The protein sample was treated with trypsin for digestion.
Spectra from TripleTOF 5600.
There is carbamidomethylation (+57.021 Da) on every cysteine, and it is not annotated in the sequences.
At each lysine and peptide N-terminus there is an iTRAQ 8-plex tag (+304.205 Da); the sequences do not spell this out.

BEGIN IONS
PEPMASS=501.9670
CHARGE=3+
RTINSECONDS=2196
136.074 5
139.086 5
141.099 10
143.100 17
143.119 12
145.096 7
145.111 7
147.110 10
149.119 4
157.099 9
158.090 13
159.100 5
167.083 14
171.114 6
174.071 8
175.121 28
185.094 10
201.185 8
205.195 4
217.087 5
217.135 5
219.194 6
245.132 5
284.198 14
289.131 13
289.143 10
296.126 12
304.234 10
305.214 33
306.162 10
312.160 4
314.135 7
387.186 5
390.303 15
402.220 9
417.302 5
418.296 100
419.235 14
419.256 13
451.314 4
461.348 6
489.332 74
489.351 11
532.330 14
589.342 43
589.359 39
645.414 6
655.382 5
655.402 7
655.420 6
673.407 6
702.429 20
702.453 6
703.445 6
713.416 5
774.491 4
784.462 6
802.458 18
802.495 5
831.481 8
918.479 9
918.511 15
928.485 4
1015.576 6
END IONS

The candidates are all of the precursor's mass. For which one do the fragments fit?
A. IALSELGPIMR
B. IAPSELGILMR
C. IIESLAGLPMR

The peptide is IAPSELGILMR (B). The counts of b and y ions that match are 5 for A, 12 for B and 3 for C.

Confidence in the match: 99%
Peak assignments: 143.119 is int. LG-CO; 157.099 is int. PS-CO; 158.090 is y1-NH3; 167.083 is int. PS-H2O; 171.114 is int. LG; 175.121 is y1; 185.094 is int. PS; 245.132 is int. LM; 284.198 is int. LGI; 289.131 is y2-NH3; 296.126 is int. PSE-H2O; 305.214 is cleaved tag; 306.162 is y2; 314.135 is int. PSE; 387.186 is int. SELG; 390.303 is a1; 402.220 is y3-NH3; 418.296 is b1; 461.348 is a2; 489.332 is b2; 532.330 is y4; 589.342 is y5; 655.402 is b4-H2O; 673.407 is b4; 702.429 is y6; 784.462 is b5-H2O; 802.458 is b5; 831.481 is y7; 918.511 is y8; 1015.576 is y9